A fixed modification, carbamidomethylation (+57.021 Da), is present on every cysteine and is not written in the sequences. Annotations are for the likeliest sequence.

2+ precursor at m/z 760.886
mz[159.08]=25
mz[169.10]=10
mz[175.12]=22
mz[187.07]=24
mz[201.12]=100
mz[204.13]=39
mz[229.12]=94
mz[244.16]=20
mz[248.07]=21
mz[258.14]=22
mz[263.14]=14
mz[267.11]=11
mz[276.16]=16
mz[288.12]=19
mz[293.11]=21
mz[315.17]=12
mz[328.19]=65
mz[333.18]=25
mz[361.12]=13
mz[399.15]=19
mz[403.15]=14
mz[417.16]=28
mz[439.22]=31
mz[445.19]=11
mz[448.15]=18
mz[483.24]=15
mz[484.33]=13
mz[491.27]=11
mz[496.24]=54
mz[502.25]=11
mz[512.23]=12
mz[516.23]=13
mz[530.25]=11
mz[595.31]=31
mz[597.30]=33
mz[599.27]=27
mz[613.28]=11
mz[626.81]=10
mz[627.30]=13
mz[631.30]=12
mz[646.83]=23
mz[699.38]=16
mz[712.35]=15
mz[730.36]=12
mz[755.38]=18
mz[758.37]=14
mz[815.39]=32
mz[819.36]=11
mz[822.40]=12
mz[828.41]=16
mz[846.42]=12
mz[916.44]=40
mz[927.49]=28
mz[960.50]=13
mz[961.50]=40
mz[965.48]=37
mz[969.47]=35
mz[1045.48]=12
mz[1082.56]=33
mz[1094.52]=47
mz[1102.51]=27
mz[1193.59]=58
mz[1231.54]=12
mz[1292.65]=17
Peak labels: a2 = 201.12 | b2 = 229.12 | b3 = 328.19 | y9 = 1193.59 | y8 = 1094.52 | y7 = 965.48 | b8 = 969.47 | b9 = 1082.56 | y9²⁺ = 597.30 | y3 = 439.22 | y10²⁺ = 646.83 | y2-H2O = 258.14 | int(YE) = 293.11 | y10 = 1292.65 | y6 = 828.41 | y5 = 699.38 | y2 = 276.16 | y7²⁺ = 483.24 | b7 = 822.40
Candidate: DLVVEHEFIYEK - secure, 99%
Chemical formula: C71H105N15O22
Calculated monoisotopic mass: 1519.7559 Da
Intensity explained: 44%
Residues whose order the peaks leave open: D1-L2, E11-K12

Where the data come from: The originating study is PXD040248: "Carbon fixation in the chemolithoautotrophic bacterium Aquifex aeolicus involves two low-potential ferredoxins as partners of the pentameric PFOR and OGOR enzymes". The material is from Aquifex aeolicus. Sample conditions: strain: VF5; material: cells; medium: SME mineral medium with thiosulfate under H2/CO2; time: late exponential phase; extract: total protein extract (5% SDS), S-Trap digestion. Digestion enzyme: trypsin. Instrument: Q Exactive; fragmentation: HCD.